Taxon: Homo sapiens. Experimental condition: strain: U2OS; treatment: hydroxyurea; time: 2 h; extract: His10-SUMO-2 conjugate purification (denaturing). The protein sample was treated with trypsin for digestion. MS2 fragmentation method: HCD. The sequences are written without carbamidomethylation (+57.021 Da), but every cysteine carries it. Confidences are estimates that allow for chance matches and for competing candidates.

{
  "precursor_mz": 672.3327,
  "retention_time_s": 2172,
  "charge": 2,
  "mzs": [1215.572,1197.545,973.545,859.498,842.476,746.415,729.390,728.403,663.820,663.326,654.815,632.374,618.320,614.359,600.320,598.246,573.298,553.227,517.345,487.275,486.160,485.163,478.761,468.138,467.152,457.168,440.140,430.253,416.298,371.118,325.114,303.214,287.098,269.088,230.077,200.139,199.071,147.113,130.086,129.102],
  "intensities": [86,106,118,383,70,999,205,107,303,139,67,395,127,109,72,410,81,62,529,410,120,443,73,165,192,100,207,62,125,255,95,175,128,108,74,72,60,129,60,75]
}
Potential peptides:
1) (pyro)-QSGDNLNDTLRK (prob. 0.99)
Matched intensity: 86% | From protein: Zinc finger protein 106 (ZNF106, Q9H2Y7) | Position in protein: 526-537 | Residues the ladder does not order: Q1-S2, G3-D4
Ions assigned:
mz,ion
129.102,y1-H2O
130.086,y1-NH3
147.113,y1
199.071,b2
230.077,internal-DN
287.098,internal-GDN
303.214,y2
371.118,b4
416.298,y3
430.253,y7++
457.168,a5
467.152,b5-H2O
468.138,b5-NH3
478.761,y8-NH3++
485.163,b5
487.275,y8++
517.345,y4
573.298,y10++
598.246,b6
614.359,y5-H2O
632.374,y5
663.326,precursor-H2O++
663.820,precursor-NH3++
728.403,y6-H2O
729.390,y6-NH3
746.415,y6
842.476,y7-NH3
859.498,y7
973.545,y8
1197.545,b11